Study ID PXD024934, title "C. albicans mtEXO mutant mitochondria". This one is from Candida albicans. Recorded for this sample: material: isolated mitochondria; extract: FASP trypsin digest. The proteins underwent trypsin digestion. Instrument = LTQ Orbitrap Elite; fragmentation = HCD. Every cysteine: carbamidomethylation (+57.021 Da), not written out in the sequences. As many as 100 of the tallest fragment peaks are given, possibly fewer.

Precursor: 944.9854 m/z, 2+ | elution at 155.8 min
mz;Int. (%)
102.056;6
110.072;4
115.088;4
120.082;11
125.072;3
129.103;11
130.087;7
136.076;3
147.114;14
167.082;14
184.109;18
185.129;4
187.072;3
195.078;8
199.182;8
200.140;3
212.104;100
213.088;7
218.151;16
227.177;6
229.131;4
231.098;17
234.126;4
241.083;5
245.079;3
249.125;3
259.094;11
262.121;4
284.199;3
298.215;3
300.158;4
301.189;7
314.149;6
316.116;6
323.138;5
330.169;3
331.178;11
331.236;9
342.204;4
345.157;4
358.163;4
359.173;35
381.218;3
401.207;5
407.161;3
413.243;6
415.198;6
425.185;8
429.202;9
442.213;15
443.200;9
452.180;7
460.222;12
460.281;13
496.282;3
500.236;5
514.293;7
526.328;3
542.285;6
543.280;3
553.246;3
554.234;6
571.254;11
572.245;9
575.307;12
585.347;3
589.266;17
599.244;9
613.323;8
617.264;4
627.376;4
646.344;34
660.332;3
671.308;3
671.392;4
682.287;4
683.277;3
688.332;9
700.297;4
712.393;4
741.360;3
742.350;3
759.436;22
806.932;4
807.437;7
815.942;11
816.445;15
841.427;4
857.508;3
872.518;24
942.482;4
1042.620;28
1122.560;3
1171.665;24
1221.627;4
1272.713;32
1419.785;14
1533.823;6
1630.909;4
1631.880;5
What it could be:
- EEPNFTEVALIADEIAK - 0.99
Modifications: none | Theoretical neutral mass: 1887.9466 Da | Bonds covered: 14 of 16 | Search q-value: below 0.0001 | From protein: ATP synthase subunit gamma (ATP3, A0A1D8PRY3) | Measured neutral mass: 1887.956 Da | Order not shown by the fragments: V8-A9
Explained peaks:
147.114 y1
218.151 y2
331.236 y3
460.281 y4
575.307 y5
646.344 y6
759.436 y7
872.518 y8
1042.620 y10
1171.665 y11
1272.713 y12
1419.785 y13
1533.823 y14
815.942 y15++
259.094 b2
617.264 b5
129.103 y1-H2O
130.087 y1-NH3
200.140 y2-H2O
806.932 y15-H2O++
807.437 y15-NH3++
241.083 b2-H2O
452.180 b4-H2O
599.244 b5-H2O
700.297 b6-H2O
102.056 a1
231.098 a2
589.266 a5
284.199 VAL internal
298.215 ALI internal
300.158 EVA internal
316.116 ADE internal
330.169 TEV internal
358.163 DEI internal
359.173 PNF internal
401.207 TEVA internal
413.243 EVAL internal
429.202 IADE internal
460.222 PNFT internal
688.332 PNFTEV internal
120.082 imm F
816.445 y15++ iso1